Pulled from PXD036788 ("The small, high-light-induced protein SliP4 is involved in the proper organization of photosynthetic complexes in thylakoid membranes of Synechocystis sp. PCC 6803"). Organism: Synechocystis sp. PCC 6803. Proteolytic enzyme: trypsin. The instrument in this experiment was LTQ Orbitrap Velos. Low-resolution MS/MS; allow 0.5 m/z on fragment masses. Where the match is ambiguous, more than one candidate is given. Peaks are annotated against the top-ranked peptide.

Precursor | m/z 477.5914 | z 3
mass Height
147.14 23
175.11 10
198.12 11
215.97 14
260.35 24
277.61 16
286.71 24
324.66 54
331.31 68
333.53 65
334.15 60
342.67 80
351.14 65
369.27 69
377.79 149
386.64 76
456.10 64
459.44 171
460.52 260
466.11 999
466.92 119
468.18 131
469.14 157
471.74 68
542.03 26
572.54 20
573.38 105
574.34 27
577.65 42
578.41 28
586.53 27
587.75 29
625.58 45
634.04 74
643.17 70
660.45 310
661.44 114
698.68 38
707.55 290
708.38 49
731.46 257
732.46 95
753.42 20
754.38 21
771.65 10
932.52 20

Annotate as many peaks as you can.
147.14 (y1 +K); 260.35 (y2 +L); 331.31 (y3 +A); 459.44 (y4 +Q); 573.38 (y5 +N); 660.45 (y6 +S); 731.46 (y7 +A); 286.71 (b5^2+); 586.53 (b11^2+); 753.42 (b7-H2O); 634.04 (b12-H2O^2+); 574.34 (y5 isotope); 661.44 (y6 isotope); 732.46 (y7 isotope)

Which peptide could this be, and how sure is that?
QKVESQASNQALK
Posterior probability: 0.99

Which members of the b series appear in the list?
b5 and b11.

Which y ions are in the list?
y1, y2, y3, y4, y5, y6 and y7.